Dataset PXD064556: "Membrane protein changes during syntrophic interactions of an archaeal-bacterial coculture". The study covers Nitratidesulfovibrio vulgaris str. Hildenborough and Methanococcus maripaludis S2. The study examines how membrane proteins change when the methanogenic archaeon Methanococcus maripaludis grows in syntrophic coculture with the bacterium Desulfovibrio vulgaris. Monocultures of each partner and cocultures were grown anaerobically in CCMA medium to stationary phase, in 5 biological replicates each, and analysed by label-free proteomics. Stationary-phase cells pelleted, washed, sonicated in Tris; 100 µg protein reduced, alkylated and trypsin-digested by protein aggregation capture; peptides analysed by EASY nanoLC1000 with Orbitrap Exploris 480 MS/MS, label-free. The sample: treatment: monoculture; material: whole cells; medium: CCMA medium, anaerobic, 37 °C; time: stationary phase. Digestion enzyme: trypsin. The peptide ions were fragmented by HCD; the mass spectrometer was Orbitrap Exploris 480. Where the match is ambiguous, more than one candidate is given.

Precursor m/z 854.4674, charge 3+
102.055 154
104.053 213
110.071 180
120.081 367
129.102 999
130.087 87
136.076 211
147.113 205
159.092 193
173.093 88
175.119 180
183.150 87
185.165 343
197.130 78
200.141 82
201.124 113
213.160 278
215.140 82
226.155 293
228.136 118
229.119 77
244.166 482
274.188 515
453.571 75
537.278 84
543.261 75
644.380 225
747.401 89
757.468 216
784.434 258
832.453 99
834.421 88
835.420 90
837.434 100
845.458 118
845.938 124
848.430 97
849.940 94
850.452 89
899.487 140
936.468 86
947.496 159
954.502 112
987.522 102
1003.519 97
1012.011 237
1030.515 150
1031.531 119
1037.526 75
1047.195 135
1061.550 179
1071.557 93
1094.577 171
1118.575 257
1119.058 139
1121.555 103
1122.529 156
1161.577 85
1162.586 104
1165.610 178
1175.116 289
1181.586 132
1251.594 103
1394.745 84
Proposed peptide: LVLNVDDEGIVTKAFYPNTTPVR, 90%
PTMs: none
Chemical formula: C116H185N29O36
Calculated mass: 2560.3537 Da
Mass error: +10.4 ppm
Intensity explained: 39%
Source protein: Coenzyme F420 hydrogenase subunit alpha (fruA, Q6LXG9)
Residues: 19-41
Taxon: Methanococcus maripaludis
Precursor neutral mass: 2560.380 Da
Order not fixed by the main ion series: L1-V2, D7-E8, G9-I10, T12-K13, P17-P21
Marked peaks: 175.12 = y1, 274.19 = y2, 784.43 = y7, 947.50 = y8, 1094.58 = y9, 1165.61 = y10, 1394.75 = y12, 747.40 = y13²⁺, 832.45 = y15²⁺, 954.50 = y17²⁺, 1012.01 = y18²⁺, 1061.55 = y19²⁺, 1118.58 = y20²⁺, 1175.12 = y21²⁺, 213.16 = b2, 228.14 = y4-NH3²⁺, 185.17 = a2, 102.06 = immonium E, 120.08 = immonium F, 136.08 = immonium Y